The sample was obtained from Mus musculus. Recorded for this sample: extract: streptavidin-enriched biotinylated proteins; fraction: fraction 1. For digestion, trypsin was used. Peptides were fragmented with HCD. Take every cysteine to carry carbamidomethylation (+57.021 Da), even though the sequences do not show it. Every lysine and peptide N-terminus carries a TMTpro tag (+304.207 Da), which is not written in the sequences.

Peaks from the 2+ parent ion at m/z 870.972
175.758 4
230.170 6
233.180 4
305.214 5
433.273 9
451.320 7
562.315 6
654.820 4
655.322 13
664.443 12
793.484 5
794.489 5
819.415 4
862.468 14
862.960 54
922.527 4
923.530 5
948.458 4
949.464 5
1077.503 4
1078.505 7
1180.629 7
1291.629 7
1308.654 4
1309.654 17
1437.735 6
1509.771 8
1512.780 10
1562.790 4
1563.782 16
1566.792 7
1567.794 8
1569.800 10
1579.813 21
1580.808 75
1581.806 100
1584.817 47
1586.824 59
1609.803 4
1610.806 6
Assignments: y_1 +K 451.320, y_3 +GR 664.443, y_4 +E 793.484, y_5 +E 922.527, b_1 +Q 433.273, b_2 +E 562.315, b_4 +QE 819.415, b_5 +E 948.458, b_6 +E 1077.503, cleaved tag 305.214, y_4 iso1 794.489, y_5 iso1 923.530, b_5 iso1 949.464
Proposed peptide: QEQEEEGRK (confidence 90%)
Modifications: only the fixed ones; Calculated mass: 1739.9299 Da; Intensity explained: 13%; Cleavages seen: 6 of 8; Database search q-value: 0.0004; Protein's organism: Mus musculus; Observed mass: 1739.929 Da; Order taken from the database: Q3-E4, G7-R8